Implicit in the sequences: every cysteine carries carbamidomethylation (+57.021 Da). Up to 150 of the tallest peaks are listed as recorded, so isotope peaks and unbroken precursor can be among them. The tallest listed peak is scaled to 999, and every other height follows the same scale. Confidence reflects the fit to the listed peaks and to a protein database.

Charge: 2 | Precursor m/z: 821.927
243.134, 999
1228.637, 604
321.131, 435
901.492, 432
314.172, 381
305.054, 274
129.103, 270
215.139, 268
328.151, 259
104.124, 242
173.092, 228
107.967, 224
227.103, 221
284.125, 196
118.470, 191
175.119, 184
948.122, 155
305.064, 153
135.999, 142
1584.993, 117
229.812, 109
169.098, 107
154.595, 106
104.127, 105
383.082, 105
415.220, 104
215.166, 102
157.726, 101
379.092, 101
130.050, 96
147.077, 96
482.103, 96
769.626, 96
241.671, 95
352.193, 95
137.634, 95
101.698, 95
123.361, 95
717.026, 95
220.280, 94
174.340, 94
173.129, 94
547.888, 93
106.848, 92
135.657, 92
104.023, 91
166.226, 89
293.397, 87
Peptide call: LEATPETPACVVSLR
Estimated probability: 0.85
Alternative assignments: something unlisted [0.15]
Chemical formula: C70H119N19O24S
Calculated monoisotopic mass: 1641.8396 Da
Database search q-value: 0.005
Protein's organism: Mus musculus
Precursor neutral mass: 1641.839 Da
Specificity: one end was not made by the enzyme
Residues the ladder does not order: L1-E2, P5-T7, P8-L14
Peak annotations:
* 175.119 = y1+
* 215.139 = a2+
* 243.134 = b2+
* 314.172 = b3+
* 328.151 = internal-TPE
* 415.220 = b4+
* 901.492 = y8+
* 1228.637 = y11+

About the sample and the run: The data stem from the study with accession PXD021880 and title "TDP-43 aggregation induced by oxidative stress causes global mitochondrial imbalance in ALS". Organism of origin: Mus musculus. The sample was digested using trypsin. The instrument was Q Exactive HF. Where isotope peaks gave a fragment's charge, it was converted to its singly charged m/z.